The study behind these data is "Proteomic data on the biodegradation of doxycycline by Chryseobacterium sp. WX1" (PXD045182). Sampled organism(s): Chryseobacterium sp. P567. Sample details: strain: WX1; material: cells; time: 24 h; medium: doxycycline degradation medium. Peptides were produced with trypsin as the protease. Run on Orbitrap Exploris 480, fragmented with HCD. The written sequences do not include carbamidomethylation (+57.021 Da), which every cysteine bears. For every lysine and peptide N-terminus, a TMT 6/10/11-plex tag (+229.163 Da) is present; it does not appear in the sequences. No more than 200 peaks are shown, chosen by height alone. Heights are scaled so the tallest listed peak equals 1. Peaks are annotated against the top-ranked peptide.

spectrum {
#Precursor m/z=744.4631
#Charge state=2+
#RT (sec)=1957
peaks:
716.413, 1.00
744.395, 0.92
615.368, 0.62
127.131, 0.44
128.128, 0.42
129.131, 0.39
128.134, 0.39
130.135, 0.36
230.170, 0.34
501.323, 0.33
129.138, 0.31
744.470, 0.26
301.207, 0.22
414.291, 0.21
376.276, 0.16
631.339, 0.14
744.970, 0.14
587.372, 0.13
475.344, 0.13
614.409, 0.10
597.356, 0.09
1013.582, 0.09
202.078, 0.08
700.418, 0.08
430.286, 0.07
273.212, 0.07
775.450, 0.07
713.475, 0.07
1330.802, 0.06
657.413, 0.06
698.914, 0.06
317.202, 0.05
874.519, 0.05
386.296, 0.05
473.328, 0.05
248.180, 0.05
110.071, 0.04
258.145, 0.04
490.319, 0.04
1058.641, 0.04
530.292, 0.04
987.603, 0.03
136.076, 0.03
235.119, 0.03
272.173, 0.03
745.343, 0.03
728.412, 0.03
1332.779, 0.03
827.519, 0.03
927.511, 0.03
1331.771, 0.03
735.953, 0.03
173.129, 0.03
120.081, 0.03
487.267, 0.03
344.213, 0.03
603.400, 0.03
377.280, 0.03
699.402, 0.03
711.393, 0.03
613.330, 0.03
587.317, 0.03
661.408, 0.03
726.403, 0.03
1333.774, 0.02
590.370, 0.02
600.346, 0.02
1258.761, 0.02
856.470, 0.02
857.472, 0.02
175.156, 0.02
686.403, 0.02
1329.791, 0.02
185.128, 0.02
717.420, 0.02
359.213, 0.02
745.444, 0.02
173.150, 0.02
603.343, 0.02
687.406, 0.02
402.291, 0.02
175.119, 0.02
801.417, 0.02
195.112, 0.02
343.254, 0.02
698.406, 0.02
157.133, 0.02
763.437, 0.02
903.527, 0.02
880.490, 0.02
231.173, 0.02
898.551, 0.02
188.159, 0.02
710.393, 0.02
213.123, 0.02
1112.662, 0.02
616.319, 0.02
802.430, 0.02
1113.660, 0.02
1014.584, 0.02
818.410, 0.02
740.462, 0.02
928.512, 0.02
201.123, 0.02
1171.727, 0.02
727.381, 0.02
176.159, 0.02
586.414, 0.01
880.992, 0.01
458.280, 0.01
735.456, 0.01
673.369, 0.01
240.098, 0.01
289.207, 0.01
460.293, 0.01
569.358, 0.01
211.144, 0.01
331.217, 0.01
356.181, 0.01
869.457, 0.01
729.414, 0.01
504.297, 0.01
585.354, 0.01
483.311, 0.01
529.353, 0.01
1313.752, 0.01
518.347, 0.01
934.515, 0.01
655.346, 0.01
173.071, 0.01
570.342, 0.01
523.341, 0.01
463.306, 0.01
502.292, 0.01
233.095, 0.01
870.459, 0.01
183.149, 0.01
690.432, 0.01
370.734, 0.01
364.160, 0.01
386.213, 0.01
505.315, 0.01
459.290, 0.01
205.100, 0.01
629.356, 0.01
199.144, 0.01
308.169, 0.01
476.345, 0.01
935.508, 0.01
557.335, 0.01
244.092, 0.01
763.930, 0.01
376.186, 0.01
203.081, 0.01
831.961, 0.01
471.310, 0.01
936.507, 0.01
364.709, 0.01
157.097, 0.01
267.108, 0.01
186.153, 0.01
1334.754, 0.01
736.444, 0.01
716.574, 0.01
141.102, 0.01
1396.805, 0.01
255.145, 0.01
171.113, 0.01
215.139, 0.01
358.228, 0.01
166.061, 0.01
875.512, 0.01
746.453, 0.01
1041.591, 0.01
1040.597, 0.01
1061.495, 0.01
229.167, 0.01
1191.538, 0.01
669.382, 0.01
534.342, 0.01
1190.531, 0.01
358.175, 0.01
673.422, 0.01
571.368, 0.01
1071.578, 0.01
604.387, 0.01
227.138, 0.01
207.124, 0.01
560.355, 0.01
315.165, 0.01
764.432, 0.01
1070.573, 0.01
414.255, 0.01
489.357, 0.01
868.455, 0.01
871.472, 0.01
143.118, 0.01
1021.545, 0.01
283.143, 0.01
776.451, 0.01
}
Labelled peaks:
127.13 tag reporter
128.13 tag reporter
129.13 tag reporter
128.13 tag reporter
130.14 tag reporter
230.17 whole tag
501.32 b3
129.14 tag reporter
376.28 y1
475.34 y2
614.41 b4
1013.58 b8
430.29 b2
775.45 y5
713.48 b5
317.20 b1
874.52 y6
473.33 a3
1058.64 y8
987.60 y7
827.52 b6
735.95 parent-NH3^2
377.28 y1+i
661.41 y4
590.37 y3
402.29 a2
231.17 whole tag+i
898.55 b7
1014.58 b8+i
1171.73 y9
586.41 a4
735.46 parent-H2O^2
289.21 a1
483.31 b3-H2O
476.35 y2+i
776.45 y5+i
Best candidate: SLALVNADVK [confident]
Formula: C61[13C]8H120N14[15N]2O19
Theoretical neutral mass: 1486.9125 Da
Explained intensity: 39%
Bonds covered: 9 of 9
Protein: Translocation/assembly module TamB (EU348_15215, A0A411DQ54)
Precursor neutral mass: 1486.912 Da